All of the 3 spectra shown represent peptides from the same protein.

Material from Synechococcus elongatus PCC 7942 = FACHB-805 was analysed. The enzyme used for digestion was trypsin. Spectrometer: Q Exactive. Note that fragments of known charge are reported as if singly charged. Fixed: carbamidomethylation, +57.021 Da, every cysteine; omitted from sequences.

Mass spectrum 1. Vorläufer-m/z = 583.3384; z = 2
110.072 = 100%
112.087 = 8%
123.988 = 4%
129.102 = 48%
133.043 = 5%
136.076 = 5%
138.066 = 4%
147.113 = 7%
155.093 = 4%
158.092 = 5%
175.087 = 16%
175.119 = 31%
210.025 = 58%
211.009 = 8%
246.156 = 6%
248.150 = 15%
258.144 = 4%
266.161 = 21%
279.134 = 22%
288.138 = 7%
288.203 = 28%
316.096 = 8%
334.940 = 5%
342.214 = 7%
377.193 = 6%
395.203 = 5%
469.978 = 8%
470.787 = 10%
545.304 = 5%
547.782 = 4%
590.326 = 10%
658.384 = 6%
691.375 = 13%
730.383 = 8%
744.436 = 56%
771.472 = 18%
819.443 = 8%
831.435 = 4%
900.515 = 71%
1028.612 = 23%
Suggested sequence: HKELIQEIR
Posterior probability: 0.99
Peaks accounted for: 175.119 -> y1 +R, 288.203 -> y2 +I, 545.304 -> y4 +QE, 658.384 -> y5 +I, 771.472 -> y6 +L, 900.515 -> y7 +E, 1028.612 -> y8 +K, 266.161 -> b2 +HK, 395.203 -> b3 +E, 158.092 -> y1-NH3, 248.150 -> b2-H2O, 377.193 -> b3-H2O, 258.144 -> internal-KE, 110.072 -> imm. H, 112.087 -> imm. R-NH3

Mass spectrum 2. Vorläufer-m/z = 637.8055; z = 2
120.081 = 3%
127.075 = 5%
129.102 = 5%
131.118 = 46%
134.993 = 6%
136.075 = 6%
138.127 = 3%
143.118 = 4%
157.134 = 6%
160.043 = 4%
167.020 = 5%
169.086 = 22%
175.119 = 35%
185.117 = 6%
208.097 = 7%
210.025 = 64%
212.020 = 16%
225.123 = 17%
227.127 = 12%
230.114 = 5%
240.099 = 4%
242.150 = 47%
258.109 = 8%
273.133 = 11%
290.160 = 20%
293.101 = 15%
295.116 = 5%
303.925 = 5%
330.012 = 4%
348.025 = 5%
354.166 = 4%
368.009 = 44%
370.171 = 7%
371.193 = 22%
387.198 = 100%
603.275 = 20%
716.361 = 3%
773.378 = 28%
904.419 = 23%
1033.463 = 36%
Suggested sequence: LQEMGITDPDR
Posterior probability: 0.99
Peaks accounted for: 175.119 -> y1 +R, 387.198 -> y3 +PD, 603.275 -> y5 +TD, 716.361 -> y6 +I, 904.419 -> y8 +MG, 1033.463 -> y9 +E, 242.150 -> b2 +LQ, 371.193 -> b3 +E, 370.171 -> y3-NH3, 225.123 -> b2-NH3, 354.166 -> b3-NH3, 230.114 -> internal-QE-CO, 240.099 -> internal-QE-H2O, 258.109 -> internal-QE

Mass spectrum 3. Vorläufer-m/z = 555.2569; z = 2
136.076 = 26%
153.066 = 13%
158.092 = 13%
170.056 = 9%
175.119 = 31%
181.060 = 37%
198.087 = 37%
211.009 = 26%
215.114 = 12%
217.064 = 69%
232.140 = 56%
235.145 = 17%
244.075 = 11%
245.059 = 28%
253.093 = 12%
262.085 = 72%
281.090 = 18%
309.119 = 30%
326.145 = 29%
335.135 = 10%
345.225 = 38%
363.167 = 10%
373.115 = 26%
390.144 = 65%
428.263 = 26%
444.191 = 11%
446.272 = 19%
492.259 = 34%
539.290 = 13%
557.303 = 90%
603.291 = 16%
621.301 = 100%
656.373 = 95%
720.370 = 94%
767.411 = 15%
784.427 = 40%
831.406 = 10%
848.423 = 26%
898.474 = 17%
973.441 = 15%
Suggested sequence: M[Oxidation]NQVEM[Oxidation]LGR
Posterior probability: 0.99
Peaks accounted for: 175.119 -> y1 +R, 232.140 -> y2 +G, 345.225 -> y3 +L, 492.259 -> y4 +M[Oxidation], 621.301 -> y5 +E, 720.370 -> y6 +V, 848.423 -> y7 +Q, 262.085 -> b2 +M[Oxidation]N, 390.144 -> b3 +Q, 158.092 -> y1-NH3, 215.114 -> y2-NH3, 428.263 -> y4-CH4SO, 557.303 -> y5-CH4SO, 603.291 -> y5-H2O, 656.373 -> y6-CH4SO, 784.427 -> y7-CH4SO, 831.406 -> y7-NH3, 898.474 -> y8-CH4SO, 198.087 -> b2-CH4SO, 244.075 -> b2-H2O, 245.059 -> b2-NH3, 326.145 -> b3-CH4SO, 373.115 -> b3-NH3

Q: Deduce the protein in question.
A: D-fructose 1,6-bisphosphatase class 2/sedoheptulose 1,7-bisphosphatase (Synpcc7942_0505, Q31QY2).

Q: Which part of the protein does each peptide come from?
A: MNQVEMLGR (44-52), HKELIQEIR (179-187), LQEMGITDPDR (267-277).

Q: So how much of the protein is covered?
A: Of 345 residues, they cover 29 (8%).